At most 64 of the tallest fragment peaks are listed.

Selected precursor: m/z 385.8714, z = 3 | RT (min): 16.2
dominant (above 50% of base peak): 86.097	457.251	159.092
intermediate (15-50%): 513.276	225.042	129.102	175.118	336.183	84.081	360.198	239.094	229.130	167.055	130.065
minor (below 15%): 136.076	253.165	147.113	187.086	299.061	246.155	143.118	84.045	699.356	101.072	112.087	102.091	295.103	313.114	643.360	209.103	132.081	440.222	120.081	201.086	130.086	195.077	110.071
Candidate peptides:
#1 IRQDWPNAR, probability 0.99
Mods: none | Molecular formula: C50H78N18O14 | Calculated monoisotopic mass: 1154.5945 Da | Precursor error: -1.8 ppm | Bond coverage: 5 of 8 | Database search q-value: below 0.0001 | Source protein: WecG/TagA-family glycosyltransferase HfsJ (hfsJ, A0A0H3C3R6)
Peak labels: 175.12 = y(1), 246.16 = y(2), 360.20 = y(3), 457.25 = y(4), 229.13 = y(4)++, 513.28 = b(4), 699.36 = b(5), 440.22 = y(4)-NH3, 253.17 = b(2)-NH3, 84.05 = imm Q-NH3, 86.10 = imm L/I, 101.07 = imm Q, 112.09 = imm R-NH3, 159.09 = imm W

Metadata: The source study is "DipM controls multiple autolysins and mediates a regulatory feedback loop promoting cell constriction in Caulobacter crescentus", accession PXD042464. The sample under study is from Caulobacter vibrioides. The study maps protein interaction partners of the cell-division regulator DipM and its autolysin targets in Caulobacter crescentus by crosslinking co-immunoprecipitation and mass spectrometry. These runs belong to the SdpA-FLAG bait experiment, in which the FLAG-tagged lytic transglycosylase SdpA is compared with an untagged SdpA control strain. Sample conditions: strain: NA1000 derivative; material: cells; extract: anti-FLAG co-immunoprecipitation after formaldehyde crosslinking. enzyme=trypsin. For these measurements the instrument was Q Exactive Plus and fragmentation was done by HCD.